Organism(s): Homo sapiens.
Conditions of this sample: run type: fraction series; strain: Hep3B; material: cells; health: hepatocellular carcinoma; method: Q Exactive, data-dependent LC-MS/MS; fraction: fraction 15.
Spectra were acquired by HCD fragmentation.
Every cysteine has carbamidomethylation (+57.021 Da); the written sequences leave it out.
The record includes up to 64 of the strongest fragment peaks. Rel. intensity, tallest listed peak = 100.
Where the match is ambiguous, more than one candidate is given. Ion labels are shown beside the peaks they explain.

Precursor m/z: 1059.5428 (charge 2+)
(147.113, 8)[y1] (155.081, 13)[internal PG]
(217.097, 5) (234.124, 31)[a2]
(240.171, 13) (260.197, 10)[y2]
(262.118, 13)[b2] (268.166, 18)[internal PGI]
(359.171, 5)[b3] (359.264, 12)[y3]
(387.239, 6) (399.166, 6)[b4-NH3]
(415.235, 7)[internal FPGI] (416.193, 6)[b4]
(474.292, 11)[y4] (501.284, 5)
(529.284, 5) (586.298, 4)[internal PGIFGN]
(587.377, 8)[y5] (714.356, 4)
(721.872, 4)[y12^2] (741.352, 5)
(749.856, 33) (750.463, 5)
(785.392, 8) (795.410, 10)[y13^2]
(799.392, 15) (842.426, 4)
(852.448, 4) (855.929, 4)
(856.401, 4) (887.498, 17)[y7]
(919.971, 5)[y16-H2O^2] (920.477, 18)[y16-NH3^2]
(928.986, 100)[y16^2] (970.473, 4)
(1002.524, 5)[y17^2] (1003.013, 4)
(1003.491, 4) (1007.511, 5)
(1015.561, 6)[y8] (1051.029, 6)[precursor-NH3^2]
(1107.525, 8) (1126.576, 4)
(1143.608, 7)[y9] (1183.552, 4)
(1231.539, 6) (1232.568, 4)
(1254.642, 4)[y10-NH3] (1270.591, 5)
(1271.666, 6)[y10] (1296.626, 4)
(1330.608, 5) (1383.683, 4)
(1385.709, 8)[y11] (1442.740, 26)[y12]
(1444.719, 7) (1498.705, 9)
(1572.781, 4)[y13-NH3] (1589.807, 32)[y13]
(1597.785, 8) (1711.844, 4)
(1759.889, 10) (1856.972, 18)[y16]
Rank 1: NFPGIFGNQQQHYLDVIK
Conf.: firm, 99%
Elemental formula: C98H144N26O27
Taxon: Homo sapiens